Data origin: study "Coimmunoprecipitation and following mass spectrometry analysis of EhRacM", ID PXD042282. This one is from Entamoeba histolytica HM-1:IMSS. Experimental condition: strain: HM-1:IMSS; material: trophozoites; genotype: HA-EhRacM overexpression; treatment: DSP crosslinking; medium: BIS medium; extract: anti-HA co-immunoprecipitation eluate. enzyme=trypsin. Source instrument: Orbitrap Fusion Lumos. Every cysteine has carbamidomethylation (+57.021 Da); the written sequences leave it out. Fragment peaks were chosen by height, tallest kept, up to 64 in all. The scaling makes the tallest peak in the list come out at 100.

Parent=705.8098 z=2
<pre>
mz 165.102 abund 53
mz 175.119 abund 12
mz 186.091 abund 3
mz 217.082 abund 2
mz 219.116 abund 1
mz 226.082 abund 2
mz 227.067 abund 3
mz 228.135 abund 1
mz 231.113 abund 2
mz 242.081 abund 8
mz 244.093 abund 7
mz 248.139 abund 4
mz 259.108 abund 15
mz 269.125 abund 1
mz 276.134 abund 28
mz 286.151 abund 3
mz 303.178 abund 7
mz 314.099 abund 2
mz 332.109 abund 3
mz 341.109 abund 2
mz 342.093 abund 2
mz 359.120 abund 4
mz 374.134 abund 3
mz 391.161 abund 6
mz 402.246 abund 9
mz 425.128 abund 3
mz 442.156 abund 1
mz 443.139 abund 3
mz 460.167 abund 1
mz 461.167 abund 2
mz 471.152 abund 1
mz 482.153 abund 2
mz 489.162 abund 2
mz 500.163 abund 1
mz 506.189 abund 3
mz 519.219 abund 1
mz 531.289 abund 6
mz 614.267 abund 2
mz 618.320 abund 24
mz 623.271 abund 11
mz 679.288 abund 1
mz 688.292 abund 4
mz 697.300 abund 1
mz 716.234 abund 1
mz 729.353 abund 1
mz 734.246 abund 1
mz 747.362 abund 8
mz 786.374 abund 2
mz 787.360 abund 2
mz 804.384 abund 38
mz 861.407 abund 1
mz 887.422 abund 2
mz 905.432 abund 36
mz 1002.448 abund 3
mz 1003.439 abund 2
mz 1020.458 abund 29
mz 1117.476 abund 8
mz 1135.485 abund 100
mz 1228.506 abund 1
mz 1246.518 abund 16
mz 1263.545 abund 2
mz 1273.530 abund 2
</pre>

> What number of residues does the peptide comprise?
12 residues in total.

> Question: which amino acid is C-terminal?
Residue: arginine (R).

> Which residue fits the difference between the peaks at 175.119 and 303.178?
The peaks are 128.059 apart, matching glutamine (Q) with residue mass 128.059.

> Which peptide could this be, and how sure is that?
#1 FQDDTGESEVQR (confident)

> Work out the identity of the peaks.
y1 175.119
y2 303.178
y3 402.246
y4 531.289
y5 618.320
y6 747.362
y7 804.384
y8 905.432
y9 1020.458
y10 1135.485
y11 1263.545
b2 276.134
b3 391.161
b4 506.189
y2-NH3 286.151
y6-H2O 729.353
y7-H2O 786.374
y7-NH3 787.360
y8-H2O 887.422
y9-H2O 1002.448
y9-NH3 1003.439
y10-H2O 1117.476
y11-NH3 1246.518
y11-H2O²⁺ 623.271
b2-NH3 259.108
b3-NH3 374.134
b4-NH3 489.162
a2 248.139
parent-NH3²⁺ 697.300
int DT 217.082
int VQ 228.135
int QD 244.093
int DDT-H2O 314.099
int DDT 332.109
int QDD 359.120
int QDDT 460.167

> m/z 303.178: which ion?
m/z: 303.178 | Ion: y2 | Description: the last 2 residues (QR), charge 1+

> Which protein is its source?
26s protease regulatory subunit (EHI_052050, C4M846), residues 270 to 281; number of other genes with the same peptide: 1.

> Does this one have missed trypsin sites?
The peptide contains none.

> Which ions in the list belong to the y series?
y1, y2, y3, y4, y5, y6, y7, y8, y9, y10 and y11.